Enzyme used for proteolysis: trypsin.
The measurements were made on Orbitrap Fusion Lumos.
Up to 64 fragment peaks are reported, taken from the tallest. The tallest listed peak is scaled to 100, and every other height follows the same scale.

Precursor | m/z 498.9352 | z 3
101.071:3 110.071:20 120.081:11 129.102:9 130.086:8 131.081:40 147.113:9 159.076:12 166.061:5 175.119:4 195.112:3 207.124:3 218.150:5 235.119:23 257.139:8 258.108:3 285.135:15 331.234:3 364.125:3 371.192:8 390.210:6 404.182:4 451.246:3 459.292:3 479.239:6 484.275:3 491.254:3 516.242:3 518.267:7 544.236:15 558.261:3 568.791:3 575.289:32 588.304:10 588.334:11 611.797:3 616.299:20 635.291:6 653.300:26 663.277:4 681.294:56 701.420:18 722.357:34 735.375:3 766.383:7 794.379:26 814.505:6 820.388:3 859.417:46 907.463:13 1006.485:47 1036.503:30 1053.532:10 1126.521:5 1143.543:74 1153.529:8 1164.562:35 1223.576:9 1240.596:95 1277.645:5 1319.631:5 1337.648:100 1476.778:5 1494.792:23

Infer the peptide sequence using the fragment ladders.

The neutral mass calculated from the precursor m/z 498.9352 and charge 3+ is 1493.784 Da.

In the y series, reading runs from the C-terminus and begins at water plus a proton (19.018):
y1 147.113: +128.095 = K
y2 218.150: +71.037 = A
y3 331.234: +113.084 = L/I
y4 459.292: +128.058 = Q
y5 588.334: +129.042 = E
y6 701.420: +113.086 = L/I
y7 814.505: +113.085 = L/I
Remaining mass between the last y ion and MH+: 680.29 = an unresolved gap

For the b series, read from the N-terminus and start from a proton (1.007):
b ion 544.236: +543.229 = an unresolved gap
b ion 681.294: +137.058 = H
b ion 794.379: +113.085 = L/I
b ion 907.463: +113.084 = L/I
b ion 1036.503: +129.040 = E
b ion 1164.562: +128.059 = Q
b ion 1277.645: +113.083 = L/I
From the last b ion to the whole peptide (MH+ - H2O): 199.14 = a gap that fits A + K (order open)

These steps get as far as <gap 543.229>HLLEQLAK, leaving the gaps open. L stands for leucine or isoleucine, which have the same mass.

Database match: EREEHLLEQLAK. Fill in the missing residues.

Gap 543.229 -> EREE (543.229)
Total: 1493.784 Da calculated, 1493.784 Da from the precursor.

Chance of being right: 98%
Peak annotations: 147.113 y1, 218.150 y2, 331.234 y3, 459.292 y4, 588.334 y5, 701.420 y6, 814.505 y7, 544.236 b4, 681.294 b5, 794.379 b6, 907.463 b7, 1036.503 b8, 1164.562 b9, 1277.645 b10, 129.102 y1-H2O, 130.086 y1-NH3, 516.242 a4, 653.300 a5, 766.383 a6, 1494.792 prec, 371.192 int LEQ, 484.275 int LLEQ, 101.071 Imm-Q, 110.071 Imm-H